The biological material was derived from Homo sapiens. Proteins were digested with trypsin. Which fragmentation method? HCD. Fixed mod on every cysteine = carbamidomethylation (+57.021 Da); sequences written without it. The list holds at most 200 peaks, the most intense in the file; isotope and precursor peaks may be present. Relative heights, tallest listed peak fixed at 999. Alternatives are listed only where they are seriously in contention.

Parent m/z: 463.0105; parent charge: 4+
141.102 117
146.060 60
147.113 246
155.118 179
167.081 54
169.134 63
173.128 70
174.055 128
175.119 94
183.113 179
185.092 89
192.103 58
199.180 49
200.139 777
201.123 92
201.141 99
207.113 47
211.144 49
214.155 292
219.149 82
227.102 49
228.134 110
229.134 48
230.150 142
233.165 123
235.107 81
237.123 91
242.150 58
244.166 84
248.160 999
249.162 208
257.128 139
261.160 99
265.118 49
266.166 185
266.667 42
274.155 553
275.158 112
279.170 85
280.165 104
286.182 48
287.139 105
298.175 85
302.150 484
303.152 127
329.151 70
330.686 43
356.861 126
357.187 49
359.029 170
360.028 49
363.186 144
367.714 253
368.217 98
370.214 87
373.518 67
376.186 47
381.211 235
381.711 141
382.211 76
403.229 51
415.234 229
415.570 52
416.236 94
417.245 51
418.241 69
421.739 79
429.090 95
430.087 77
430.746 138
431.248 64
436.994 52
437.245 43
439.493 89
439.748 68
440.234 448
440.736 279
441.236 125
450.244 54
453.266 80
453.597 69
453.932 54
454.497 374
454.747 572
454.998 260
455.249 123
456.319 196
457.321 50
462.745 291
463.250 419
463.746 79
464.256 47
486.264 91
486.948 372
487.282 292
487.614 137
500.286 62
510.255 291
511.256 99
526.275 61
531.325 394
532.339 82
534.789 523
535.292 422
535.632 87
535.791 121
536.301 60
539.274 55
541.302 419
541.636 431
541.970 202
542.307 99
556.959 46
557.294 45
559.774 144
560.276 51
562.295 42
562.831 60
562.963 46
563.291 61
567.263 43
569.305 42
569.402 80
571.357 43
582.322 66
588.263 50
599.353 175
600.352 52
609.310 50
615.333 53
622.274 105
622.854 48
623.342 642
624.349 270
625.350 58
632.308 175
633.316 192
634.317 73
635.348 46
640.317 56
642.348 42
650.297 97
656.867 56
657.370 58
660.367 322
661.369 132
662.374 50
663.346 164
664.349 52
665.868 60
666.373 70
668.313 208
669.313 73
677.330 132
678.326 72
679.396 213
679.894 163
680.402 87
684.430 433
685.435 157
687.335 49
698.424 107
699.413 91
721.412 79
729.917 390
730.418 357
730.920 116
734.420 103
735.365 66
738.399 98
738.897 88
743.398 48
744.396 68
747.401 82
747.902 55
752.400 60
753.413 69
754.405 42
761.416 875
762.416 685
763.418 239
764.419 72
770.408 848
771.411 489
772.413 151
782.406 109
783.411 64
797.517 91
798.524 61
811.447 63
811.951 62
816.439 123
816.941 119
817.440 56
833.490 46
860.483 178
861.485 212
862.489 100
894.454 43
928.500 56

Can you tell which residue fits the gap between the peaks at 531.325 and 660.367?
That is a gap of 129.042, so it matches glutamate (E) (residue mass 129.043).

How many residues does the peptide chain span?
15 residues long.

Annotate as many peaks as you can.
- 147.113: y1
- 418.241: y3
- 531.325: y4
- 266.166: y4^2+
- 660.367: y5
- 330.686: y5^2+
- 860.483: y7
- 430.746: y7^2+
- 622.854: y10^2+
- 679.396: y11^2+
- 453.266: y11^3+
- 729.917: y12^2+
- 486.948: y12^3+
- 811.447: y13^2+
- 541.302: y13^3+
- 228.134: b2
- 743.398: y6-H2O
- 421.739: y7-H2O^2+
- 744.396: b6-NH3
- 486.264: b8-H2O^2+
- 200.139: a2
- 500.286: TIRE internal
- 201.141: a2 M+1
- 266.667: y4^2+ M+1
- 431.248: y7^2+ M+1
- 453.597: y11^3+ M+1
- 453.932: y11^3+ M+2
- 487.282: y12^3+ M+1
- 487.614: y12^3+ M+2
- 541.636: y13^3+ M+1
- 541.970: y13^3+ M+2
- 542.307: y13^3+ M+3
- 661.369: y5 M+1
- 662.374: y5 M+2
- 679.894: y11^2+ M+1
- 680.402: y11^2+ M+2
- 730.418: y12^2+ M+1
- 730.920: y12^2+ M+2
- 811.951: y13^2+ M+1

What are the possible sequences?
NIYTIREVVTEIRDK
Certainty: very high, 99%
Not ruled out: nothing close

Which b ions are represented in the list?
b2.

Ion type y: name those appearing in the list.
y1, y3, y4, y5, y7, y10, y11, y12 and y13.

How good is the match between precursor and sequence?
Compared with the calculated m/z (463.0099), the error amounts to +1.3 ppm.

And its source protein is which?
RNA-binding protein NOB1 (NOB1, Q9ULX3), residues 26 to 40.